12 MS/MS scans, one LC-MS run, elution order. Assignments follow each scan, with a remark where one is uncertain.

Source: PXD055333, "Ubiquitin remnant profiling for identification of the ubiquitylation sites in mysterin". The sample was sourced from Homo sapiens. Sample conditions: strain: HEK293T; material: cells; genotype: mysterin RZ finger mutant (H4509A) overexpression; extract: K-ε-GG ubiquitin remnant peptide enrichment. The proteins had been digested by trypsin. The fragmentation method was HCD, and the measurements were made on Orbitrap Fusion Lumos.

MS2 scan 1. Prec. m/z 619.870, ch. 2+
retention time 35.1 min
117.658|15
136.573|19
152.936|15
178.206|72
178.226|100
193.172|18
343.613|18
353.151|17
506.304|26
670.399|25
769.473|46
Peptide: LQEVVRK(+114.04)PR 0.40
Peak annotations:
769.473 → y5
670.399 → y4

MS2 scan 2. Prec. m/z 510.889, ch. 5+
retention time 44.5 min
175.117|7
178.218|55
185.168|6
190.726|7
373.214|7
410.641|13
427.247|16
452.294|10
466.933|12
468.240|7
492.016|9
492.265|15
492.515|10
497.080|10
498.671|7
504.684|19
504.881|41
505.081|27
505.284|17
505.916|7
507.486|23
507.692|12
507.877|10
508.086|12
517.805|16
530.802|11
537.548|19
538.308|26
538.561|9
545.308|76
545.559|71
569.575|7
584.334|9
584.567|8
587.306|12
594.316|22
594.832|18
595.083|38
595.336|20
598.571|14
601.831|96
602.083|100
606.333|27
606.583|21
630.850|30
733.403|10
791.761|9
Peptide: no reliable match

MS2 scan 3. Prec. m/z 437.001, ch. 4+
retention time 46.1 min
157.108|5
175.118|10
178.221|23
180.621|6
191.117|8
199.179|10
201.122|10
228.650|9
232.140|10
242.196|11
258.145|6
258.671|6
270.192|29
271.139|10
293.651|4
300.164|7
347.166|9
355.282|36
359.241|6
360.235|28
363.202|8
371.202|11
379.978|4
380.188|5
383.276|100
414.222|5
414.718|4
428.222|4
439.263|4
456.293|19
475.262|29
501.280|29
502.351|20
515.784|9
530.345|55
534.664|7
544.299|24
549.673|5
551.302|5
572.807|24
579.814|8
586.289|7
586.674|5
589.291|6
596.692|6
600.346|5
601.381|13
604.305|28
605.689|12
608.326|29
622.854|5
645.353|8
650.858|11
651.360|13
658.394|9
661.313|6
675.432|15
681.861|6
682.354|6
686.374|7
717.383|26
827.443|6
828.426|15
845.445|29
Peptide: unknown

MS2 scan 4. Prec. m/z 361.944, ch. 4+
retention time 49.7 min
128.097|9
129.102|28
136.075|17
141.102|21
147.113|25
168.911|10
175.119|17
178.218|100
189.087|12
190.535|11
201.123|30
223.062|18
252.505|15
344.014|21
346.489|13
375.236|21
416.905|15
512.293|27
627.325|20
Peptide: unidentified

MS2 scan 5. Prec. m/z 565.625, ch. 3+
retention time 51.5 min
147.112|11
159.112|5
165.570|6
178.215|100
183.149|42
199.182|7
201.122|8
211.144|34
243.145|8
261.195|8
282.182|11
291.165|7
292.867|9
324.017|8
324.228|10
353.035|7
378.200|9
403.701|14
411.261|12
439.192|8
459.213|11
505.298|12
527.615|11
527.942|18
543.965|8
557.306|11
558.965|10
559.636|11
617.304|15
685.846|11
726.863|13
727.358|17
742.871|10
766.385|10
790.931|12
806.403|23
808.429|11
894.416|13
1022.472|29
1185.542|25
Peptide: unidentified

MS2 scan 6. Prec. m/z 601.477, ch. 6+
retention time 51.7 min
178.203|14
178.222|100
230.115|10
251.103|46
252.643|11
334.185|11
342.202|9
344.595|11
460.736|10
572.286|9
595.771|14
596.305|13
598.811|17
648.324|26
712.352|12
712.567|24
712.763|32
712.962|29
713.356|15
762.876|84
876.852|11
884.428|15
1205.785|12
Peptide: not identified

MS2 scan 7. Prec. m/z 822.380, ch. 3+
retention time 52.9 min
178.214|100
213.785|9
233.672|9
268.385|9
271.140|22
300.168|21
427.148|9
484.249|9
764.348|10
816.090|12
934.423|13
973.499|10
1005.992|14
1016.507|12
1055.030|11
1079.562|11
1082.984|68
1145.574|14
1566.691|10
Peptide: none found

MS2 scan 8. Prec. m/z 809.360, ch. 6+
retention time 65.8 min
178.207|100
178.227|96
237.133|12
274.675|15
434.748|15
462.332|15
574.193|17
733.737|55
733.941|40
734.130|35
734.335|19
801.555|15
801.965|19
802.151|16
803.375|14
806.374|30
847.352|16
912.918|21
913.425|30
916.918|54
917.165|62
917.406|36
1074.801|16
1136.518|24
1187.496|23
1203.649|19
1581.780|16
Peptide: unknown

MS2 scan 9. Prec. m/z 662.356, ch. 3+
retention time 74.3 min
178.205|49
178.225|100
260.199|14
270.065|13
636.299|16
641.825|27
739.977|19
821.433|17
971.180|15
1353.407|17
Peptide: DKTQYIFNNM(+15.99)VLK(+114.04)LK 0.55
Peak annotations:
636.299 → b5
260.199 → y2

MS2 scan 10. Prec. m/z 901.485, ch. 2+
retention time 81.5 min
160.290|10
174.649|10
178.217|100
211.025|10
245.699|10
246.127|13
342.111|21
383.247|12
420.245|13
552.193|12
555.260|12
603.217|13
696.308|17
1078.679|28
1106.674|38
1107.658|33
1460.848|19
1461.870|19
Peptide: no confident match

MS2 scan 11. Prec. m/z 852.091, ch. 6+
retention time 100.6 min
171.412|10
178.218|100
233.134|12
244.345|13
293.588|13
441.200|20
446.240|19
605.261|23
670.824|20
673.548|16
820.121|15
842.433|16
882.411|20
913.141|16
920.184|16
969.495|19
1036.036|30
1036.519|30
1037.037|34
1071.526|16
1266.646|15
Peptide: no reliable match

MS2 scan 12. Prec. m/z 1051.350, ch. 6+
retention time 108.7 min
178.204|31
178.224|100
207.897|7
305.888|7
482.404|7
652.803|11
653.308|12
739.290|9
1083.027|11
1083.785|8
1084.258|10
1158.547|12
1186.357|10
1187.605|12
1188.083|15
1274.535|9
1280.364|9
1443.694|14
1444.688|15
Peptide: no confident match